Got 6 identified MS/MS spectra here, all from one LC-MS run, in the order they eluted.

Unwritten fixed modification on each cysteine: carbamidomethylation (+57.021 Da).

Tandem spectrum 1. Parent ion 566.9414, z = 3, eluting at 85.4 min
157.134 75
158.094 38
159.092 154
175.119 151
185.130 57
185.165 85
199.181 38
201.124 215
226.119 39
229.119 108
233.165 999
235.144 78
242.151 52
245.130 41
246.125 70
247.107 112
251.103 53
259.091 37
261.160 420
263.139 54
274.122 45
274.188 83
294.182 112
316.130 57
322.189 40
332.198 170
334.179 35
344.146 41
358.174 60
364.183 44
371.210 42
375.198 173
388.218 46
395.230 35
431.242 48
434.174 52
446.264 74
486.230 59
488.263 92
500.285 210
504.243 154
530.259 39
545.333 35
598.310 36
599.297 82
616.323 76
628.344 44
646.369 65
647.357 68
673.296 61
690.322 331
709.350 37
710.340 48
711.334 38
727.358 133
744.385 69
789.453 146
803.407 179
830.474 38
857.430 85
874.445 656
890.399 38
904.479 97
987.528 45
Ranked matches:
  VYAFFEENAQPEVR, probability 0.90
Mods: none
Error: -1.5 ppm
Backbone bonds with an ion: 6 of 13
Assigned peaks:
157.134 75 n/a
158.094 38 y1-NH3
159.092 154 n/a
175.119 151 y1
185.130 57 n/a
185.165 85 n/a
199.181 38 n/a
201.124 215 n/a
226.119 39 n/a
229.119 108 n/a
233.165 999 n/a
235.144 78 a2
242.151 52 n/a
245.130 41 b2-H2O
246.125 70 n/a
247.107 112 n/a
251.103 53 n/a
259.091 37 n/a
261.160 420 n/a
263.139 54 b2
274.122 45 n/a
274.188 83 y2
294.182 112 n/a
316.130 57 n/a
322.189 40 n/a
332.198 170 n/a
334.179 35 b3
344.146 41 n/a
358.174 60 n/a
364.183 44 n/a
371.210 42 n/a
375.198 173 n/a
388.218 46 n/a
395.230 35 n/a
431.242 48 n/a
434.174 52 n/a
446.264 74 n/a
486.230 59 n/a
488.263 92 n/a
500.285 210 y4
504.243 154 n/a
530.259 39 n/a
545.333 35 n/a
598.310 36 n/a
599.297 82 n/a
616.323 76 n/a
628.344 44 y5
646.369 65 n/a
647.357 68 n/a
673.296 61 n/a
690.322 331 n/a
709.350 37 n/a
710.340 48 y12-NH3(2+)
711.334 38 n/a
727.358 133 n/a
744.385 69 n/a
789.453 146 n/a
803.407 179 n/a
830.474 38 n/a
857.430 85 n/a
874.445 656 n/a
890.399 38 n/a
904.479 97 n/a
987.528 45 n/a
Likely co-fragmented peptide: FIALWENNK, charge 2, m/z 567.80; its peaks: 261.16 = b2, 332.20 = b3, 375.20 = y3, 504.24 = y4, 690.32 = y5, 803.41 = y6, 874.45 = b7, 987.53 = y8

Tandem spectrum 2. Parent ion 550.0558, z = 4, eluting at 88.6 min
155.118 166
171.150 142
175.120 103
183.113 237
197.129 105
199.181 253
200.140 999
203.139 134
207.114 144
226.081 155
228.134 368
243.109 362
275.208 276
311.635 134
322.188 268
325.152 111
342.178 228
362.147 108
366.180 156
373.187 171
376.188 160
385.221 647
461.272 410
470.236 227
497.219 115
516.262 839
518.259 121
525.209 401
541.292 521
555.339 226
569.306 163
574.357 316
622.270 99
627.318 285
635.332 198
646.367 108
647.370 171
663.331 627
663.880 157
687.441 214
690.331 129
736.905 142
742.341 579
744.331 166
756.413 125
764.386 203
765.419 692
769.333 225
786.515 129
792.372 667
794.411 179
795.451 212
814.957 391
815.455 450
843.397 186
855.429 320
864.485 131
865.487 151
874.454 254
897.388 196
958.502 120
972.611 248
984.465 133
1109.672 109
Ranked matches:
  NLNQVVGFSEHSVVLLGEKK, probability 0.99
Mods: none
Error: +1.7 ppm
Backbone bonds with an ion: 13 of 19
Assigned peaks:
155.118 166 n/a
171.150 142 n/a
175.120 103 n/a
183.113 237 n/a
197.129 105 n/a
199.181 253 n/a
200.140 999 a2
203.139 134 n/a
207.114 144 n/a
226.081 155 n/a
228.134 368 b2
243.109 362 n/a
275.208 276 y2
311.635 134 n/a
322.188 268 n/a
325.152 111 b3-NH3
342.178 228 b3
362.147 108 n/a
366.180 156 n/a
373.187 171 n/a
376.188 160 n/a
385.221 647 n/a
461.272 410 y4
470.236 227 b4
497.219 115 n/a
516.262 839 n/a
518.259 121 n/a
525.209 401 n/a
541.292 521 n/a
555.339 226 y10(2+)
569.306 163 b5
574.357 316 y5
622.270 99 n/a
627.318 285 n/a
635.332 198 n/a
646.367 108 n/a
647.370 171 n/a
663.331 627 n/a
663.880 157 n/a
687.441 214 y6
690.331 129 n/a
736.905 142 y13(2+)
742.341 579 n/a
744.331 166 n/a
756.413 125 y14-H2O(2+)
764.386 203 n/a
765.419 692 y14(2+)
769.333 225 n/a
786.515 129 y7
792.372 667 n/a
794.411 179 n/a
795.451 212 n/a
814.957 391 y15(2+)
815.455 450 y15(2+) iso1
843.397 186 n/a
855.429 320 n/a
864.485 131 y16(2+)
865.487 151 n/a
874.454 254 n/a
897.388 196 n/a
958.502 120 n/a
972.611 248 y9
984.465 133 n/a
1109.672 109 y10

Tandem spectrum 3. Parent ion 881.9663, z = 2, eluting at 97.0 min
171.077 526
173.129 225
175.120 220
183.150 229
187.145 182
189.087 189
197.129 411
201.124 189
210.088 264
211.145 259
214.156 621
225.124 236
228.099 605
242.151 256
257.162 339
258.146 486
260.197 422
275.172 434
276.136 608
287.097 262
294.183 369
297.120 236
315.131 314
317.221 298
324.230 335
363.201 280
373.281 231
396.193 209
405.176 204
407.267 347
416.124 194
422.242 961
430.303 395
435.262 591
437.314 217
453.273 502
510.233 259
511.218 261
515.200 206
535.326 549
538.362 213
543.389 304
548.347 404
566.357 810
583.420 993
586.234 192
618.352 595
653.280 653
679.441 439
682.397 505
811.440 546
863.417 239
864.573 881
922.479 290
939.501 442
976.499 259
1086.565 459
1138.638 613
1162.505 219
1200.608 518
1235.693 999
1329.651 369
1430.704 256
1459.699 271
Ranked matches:
  QLGDNPPDLDDPIILK, probability 0.90
Mods: none
Error: +1.8 ppm
Backbone bonds with an ion: 6 of 15
Assigned peaks:
171.077 526 n/a
173.129 225 n/a
175.120 220 n/a
183.150 229 n/a
187.145 182 n/a
189.087 189 n/a
197.129 411 n/a
201.124 189 n/a
210.088 264 n/a
211.145 259 n/a
214.156 621 a2
225.124 236 b2-NH3
228.099 605 n/a
242.151 256 b2
257.162 339 n/a
258.146 486 n/a
260.197 422 y2
275.172 434 n/a
276.136 608 n/a
287.097 262 GDN internal
294.183 369 n/a
297.120 236 n/a
315.131 314 n/a
317.221 298 n/a
324.230 335 PII internal
363.201 280 n/a
373.281 231 y3
396.193 209 b4-H2O
405.176 204 n/a
407.267 347 n/a
416.124 194 n/a
422.242 961 n/a
430.303 395 n/a
435.262 591 n/a
437.314 217 PIIL internal
453.273 502 n/a
510.233 259 b5-H2O
511.218 261 b5-NH3
515.200 206 n/a
535.326 549 n/a
538.362 213 n/a
543.389 304 n/a
548.347 404 n/a
566.357 810 n/a
583.420 993 y5
586.234 192 n/a
618.352 595 y11(2+)
653.280 653 PPDLDD internal
679.441 439 n/a
682.397 505 n/a
811.440 546 n/a
863.417 239 n/a
864.573 881 n/a
922.479 290 n/a
939.501 442 n/a
976.499 259 n/a
1086.565 459 n/a
1138.638 613 y10
1162.505 219 b11-H2O
1200.608 518 n/a
1235.693 999 y11
1329.651 369 n/a
1430.704 256 n/a
1459.699 271 n/a
Likely co-fragmented peptide: GSTSTENFQEFLFQK, charge 2, m/z 881.92; its peaks: 275.17 = y2, 422.24 = y3, 535.33 = y4, 682.40 = y5, 811.44 = y6, 939.50 = y7, 1086.57 = y8, 1200.61 = y9, 1329.65 = y10, 1430.70 = y11

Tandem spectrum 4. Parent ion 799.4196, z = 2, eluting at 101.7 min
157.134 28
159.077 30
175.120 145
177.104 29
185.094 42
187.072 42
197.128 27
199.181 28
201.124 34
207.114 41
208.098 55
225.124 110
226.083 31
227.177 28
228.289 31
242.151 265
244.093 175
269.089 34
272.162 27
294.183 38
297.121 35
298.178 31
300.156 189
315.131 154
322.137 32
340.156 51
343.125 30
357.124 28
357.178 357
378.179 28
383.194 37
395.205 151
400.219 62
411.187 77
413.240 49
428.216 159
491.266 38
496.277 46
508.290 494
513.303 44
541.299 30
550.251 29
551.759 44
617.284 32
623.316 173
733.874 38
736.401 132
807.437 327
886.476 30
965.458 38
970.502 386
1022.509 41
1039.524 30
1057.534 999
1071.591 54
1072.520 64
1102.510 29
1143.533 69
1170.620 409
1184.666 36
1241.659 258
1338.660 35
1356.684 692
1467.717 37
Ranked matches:
  LQDALSYAIDIGYR, probability 0.99
Mods: none
Error: +6.2 ppm
Backbone bonds with an ion: 11 of 13
Assigned peaks:
157.134 28 n/a
159.077 30 DA-CO internal
175.120 145 y1
177.104 29 n/a
185.094 42 n/a
187.072 42 DA internal
197.128 27 n/a
199.181 28 n/a
201.124 34 LS internal
207.114 41 n/a
208.098 55 n/a
225.124 110 b2-NH3
226.083 31 n/a
227.177 28 n/a
228.289 31 n/a
242.151 265 b2
244.093 175 QD internal
269.089 34 n/a
272.162 27 ALS internal
294.183 38 n/a
297.121 35 n/a
298.178 31 n/a
300.156 189 DAL internal
315.131 154 QDA internal
322.137 32 n/a
340.156 51 b3-NH3
343.125 30 n/a
357.124 28 n/a
357.178 357 b3
378.179 28 y3-NH3
383.194 37 n/a
395.205 151 y3
400.219 62 a4
411.187 77 b4-NH3
413.240 49 AIDI internal
428.216 159 b4
491.266 38 y4-NH3
496.277 46 n/a
508.290 494 y4
513.303 44 a5
541.299 30 b5
550.251 29 n/a
551.759 44 n/a
617.284 32 n/a
623.316 173 y5
733.874 38 y13-H2O(2+)
736.401 132 y6
807.437 327 y7
886.476 30 n/a
965.458 38 n/a
970.502 386 y8
1022.509 41 n/a
1039.524 30 y9-H2O
1057.534 999 y9
1071.591 54 n/a
1072.520 64 n/a
1102.510 29 n/a
1143.533 69 n/a
1170.620 409 y10
1184.666 36 n/a
1241.659 258 y11
1338.660 35 n/a
1356.684 692 y12
1467.717 37 y13-NH3

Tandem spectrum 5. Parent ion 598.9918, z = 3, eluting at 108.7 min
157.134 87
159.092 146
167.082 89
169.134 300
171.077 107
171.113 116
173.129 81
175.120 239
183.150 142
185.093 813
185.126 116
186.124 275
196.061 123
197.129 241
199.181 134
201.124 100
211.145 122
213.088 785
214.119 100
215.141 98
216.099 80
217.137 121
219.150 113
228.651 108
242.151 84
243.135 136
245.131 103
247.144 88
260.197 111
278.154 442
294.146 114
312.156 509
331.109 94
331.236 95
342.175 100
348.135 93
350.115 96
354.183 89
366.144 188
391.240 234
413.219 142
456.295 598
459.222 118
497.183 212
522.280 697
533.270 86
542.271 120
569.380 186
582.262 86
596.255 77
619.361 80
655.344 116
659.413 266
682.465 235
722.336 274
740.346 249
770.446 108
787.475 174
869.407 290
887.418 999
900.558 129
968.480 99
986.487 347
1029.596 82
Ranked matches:
  GILDGEGQDEVLIPLAR, probability 0.90
Mods: none
Error: +0.7 ppm
Backbone bonds with an ion: 5 of 16
Assigned peaks:
157.134 87 n/a
159.092 146 n/a
167.082 89 n/a
169.134 300 n/a
171.077 107 n/a
171.113 116 b2
173.129 81 n/a
175.120 239 y1
183.150 142 n/a
185.093 813 n/a
185.126 116 n/a
186.124 275 n/a
196.061 123 n/a
197.129 241 n/a
199.181 134 n/a
201.124 100 n/a
211.145 122 n/a
213.088 785 n/a
214.119 100 n/a
215.141 98 n/a
216.099 80 n/a
217.137 121 n/a
219.150 113 n/a
228.651 108 y4(2+)
242.151 84 n/a
243.135 136 n/a
245.131 103 n/a
247.144 88 n/a
260.197 111 n/a
278.154 442 n/a
294.146 114 n/a
312.156 509 n/a
331.109 94 n/a
331.236 95 n/a
342.175 100 n/a
348.135 93 n/a
350.115 96 n/a
354.183 89 n/a
366.144 188 n/a
391.240 234 n/a
413.219 142 n/a
456.295 598 y4
459.222 118 n/a
497.183 212 n/a
522.280 697 n/a
533.270 86 n/a
542.271 120 n/a
569.380 186 y5
582.262 86 n/a
596.255 77 n/a
619.361 80 n/a
655.344 116 n/a
659.413 266 n/a
682.465 235 y6
722.336 274 n/a
740.346 249 n/a
770.446 108 n/a
787.475 174 n/a
869.407 290 n/a
887.418 999 n/a
900.558 129 n/a
968.480 99 n/a
986.487 347 n/a
1029.596 82 n/a
Likely co-fragmented peptide: NVQALEIELQSQLALK, charge 3, m/z 599.68; its peaks: 214.12 = b2, 260.20 = y2, 331.24 = y3, 413.22 = b4, 655.34 = b6, 659.41 = y6, 787.48 = y7, 900.56 = y8, 1029.60 = y9

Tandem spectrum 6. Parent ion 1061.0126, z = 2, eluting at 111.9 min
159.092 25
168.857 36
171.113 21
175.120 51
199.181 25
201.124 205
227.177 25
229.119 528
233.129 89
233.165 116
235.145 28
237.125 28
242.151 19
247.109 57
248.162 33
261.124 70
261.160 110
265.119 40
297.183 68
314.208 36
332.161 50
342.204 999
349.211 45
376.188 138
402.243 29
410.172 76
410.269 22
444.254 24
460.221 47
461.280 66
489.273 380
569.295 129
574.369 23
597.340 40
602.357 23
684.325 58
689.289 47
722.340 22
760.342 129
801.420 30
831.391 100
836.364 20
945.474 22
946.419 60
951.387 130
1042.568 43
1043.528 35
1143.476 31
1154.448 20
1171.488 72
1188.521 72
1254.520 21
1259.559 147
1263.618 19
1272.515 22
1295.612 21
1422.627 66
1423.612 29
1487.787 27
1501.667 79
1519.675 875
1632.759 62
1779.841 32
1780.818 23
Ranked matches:
  DLIFIPYAQNDFDGYTTK, probability 0.99
Mods: none
Error: +0.2 ppm
Backbone bonds with an ion: 13 of 17
Assigned peaks:
159.092 25 n/a
168.857 36 n/a
171.113 21 n/a
175.120 51 n/a
199.181 25 LI-CO internal
201.124 205 a2
227.177 25 LI internal
229.119 528 b2
233.129 89 PY-CO internal
233.165 116 IF-CO internal
235.145 28 n/a
237.125 28 YT-CO internal
242.151 19 n/a
247.109 57 YT-H2O internal
248.162 33 y2
261.124 70 PY internal
261.160 110 IF internal
265.119 40 YT internal
297.183 68 n/a
314.208 36 a3
332.161 50 PYA internal
342.204 999 b3
349.211 45 y3
376.188 138 n/a
402.243 29 n/a
410.172 76 n/a
410.269 22 n/a
444.254 24 n/a
460.221 47 PYAQ internal
461.280 66 a4
489.273 380 b4
569.295 129 y5
574.369 23 n/a
597.340 40 n/a
602.357 23 b5
684.325 58 y6
689.289 47 PYAQND internal
722.340 22 n/a
760.342 129 y13(2+)
801.420 30 n/a
831.391 100 y7
836.364 20 n/a
945.474 22 n/a
946.419 60 y8
951.387 130 n/a
1042.568 43 n/a
1043.528 35 n/a
1143.476 31 n/a
1154.448 20 n/a
1171.488 72 y10-NH3
1188.521 72 y10
1254.520 21 n/a
1259.559 147 y11
1263.618 19 n/a
1272.515 22 n/a
1295.612 21 n/a
1422.627 66 y12
1423.612 29 n/a
1487.787 27 n/a
1501.667 79 y13-H2O
1519.675 875 y13
1632.759 62 y14
1779.841 32 y15
1780.818 23 n/a

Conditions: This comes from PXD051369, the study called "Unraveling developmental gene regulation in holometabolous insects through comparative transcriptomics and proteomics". Species sampled: Bombyx mori. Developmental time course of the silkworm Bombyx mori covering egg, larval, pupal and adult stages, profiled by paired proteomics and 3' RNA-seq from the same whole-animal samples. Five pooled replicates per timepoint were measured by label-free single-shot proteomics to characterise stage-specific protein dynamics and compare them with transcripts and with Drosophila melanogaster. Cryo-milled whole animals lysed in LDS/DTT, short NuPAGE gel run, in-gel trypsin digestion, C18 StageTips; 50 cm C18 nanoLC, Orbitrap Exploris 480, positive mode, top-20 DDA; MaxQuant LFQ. Experimental condition: material: whole animal; time: pupa, day 3 post-pupation; stage: pupa. Digestion of the proteins employed trypsin. The spectra come from Orbitrap Exploris 480, and fragmentation was by HCD.